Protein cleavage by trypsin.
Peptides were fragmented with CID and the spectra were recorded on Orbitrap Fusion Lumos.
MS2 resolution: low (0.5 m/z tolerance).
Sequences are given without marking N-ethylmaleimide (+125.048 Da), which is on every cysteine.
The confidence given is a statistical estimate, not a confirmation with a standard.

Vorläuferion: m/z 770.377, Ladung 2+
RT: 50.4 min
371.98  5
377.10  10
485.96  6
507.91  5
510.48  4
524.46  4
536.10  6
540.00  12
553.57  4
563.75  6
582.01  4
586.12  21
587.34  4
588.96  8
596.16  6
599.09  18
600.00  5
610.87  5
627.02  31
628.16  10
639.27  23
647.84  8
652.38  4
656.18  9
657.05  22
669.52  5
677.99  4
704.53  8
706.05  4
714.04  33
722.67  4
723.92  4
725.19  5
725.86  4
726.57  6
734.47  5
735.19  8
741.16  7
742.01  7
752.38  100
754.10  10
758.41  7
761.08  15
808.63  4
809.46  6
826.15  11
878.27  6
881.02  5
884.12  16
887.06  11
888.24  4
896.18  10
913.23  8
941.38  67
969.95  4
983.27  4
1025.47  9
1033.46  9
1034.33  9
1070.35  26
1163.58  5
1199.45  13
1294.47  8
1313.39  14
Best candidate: ILNEEGLGSSYMAR
Posterior probability: 99%
Calculated monoisotopic mass: 1538.7399 Da
Annotated peaks:
* 377.10 = y3
* 540.00 = y4
* 582.01 = b5-NH3
* 599.09 = b5
* 600.00 = b5 isotope
* 627.02 = y5
* 639.27 = b6-NH3
* 656.18 = b6
* 657.05 = y12^2+
* 714.04 = y6
* 754.10 = y7-NH3
* 761.08 = prec-H2O^2+
* 826.15 = b8
* 884.12 = y8
* 896.18 = b9-NH3
* 913.23 = b9
* 941.38 = y9
* 983.27 = b10-NH3
* 1070.35 = y10
* 1199.45 = y11
* 1294.47 = b12
* 1313.39 = y12